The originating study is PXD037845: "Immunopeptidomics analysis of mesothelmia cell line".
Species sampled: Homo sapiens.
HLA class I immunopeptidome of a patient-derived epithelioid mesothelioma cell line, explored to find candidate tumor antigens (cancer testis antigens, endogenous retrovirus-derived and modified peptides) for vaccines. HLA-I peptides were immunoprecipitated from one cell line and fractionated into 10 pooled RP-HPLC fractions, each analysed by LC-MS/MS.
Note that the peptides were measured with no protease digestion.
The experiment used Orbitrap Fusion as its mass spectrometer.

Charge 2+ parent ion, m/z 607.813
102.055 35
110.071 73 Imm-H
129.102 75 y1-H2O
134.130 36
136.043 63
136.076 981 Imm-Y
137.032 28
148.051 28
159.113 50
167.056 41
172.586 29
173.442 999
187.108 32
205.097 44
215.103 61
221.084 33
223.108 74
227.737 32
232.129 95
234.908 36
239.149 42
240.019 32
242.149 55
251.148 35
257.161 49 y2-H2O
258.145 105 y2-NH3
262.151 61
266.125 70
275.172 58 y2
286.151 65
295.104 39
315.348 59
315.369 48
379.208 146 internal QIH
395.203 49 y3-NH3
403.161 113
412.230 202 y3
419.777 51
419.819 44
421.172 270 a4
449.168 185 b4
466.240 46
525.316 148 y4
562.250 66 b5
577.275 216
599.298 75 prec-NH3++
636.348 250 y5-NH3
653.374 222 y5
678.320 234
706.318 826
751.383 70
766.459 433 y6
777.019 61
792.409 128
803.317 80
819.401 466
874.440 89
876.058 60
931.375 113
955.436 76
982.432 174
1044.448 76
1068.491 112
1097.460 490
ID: [Gln->pyro-Glu]-QSSYLQIHQK
Confidence in the match: confident
Mods: cyclisation to pyroglutamate on the N-terminus
Matched intensity: 37%
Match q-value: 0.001
From protein: Zinc finger protein 226 (ZNF226, Q9NYT6)
Measured neutral mass: 1213.611 Da
Order not fixed by the main ion series: Q1-Y4, Q9-K10